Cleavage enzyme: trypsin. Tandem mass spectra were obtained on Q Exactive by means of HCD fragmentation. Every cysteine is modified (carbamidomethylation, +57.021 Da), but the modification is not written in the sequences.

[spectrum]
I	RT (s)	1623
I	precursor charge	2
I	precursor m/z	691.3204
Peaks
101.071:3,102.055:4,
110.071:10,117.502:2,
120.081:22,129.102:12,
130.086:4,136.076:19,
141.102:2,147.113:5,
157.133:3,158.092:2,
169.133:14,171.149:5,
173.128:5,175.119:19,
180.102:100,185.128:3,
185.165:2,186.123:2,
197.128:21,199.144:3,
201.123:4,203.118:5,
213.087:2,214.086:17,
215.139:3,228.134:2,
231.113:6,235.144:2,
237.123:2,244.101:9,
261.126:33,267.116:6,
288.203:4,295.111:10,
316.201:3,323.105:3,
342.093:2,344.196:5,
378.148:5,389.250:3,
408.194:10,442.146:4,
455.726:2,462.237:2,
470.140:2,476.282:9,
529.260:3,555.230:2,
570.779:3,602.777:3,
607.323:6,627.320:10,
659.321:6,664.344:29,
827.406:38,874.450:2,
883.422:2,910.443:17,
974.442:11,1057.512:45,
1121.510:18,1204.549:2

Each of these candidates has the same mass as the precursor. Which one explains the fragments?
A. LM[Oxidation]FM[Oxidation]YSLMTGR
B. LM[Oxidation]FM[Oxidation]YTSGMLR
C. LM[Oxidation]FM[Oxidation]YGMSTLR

Answer C: LM[Oxidation]FM[Oxidation]YGMSTLR. Compare the matched b and y ions: 8 for A, 9 for B and 12 for C.

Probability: 0.99
Peak identities: y9-CH4SO at 1057.512; y7 at 827.406; b2 at 261.126; y6 at 664.344; imm(F) at 120.081; b2-CH4SO at 197.128; imm(Y) at 136.076; y1 at 175.119; y9 at 1121.510; y8-CH4SO at 910.443; y8 at 974.442; b3 at 408.194; y4 at 476.282; y5 at 607.323; p-CH4SO^2+ at 659.321; b3-CH4SO at 344.196; y2 at 288.203; M[Oxidation]FM[Oxidation] internal at 442.146; y3 at 389.250; y1-NH3 at 158.092; b4 at 555.230; y10-CH4SO at 1204.549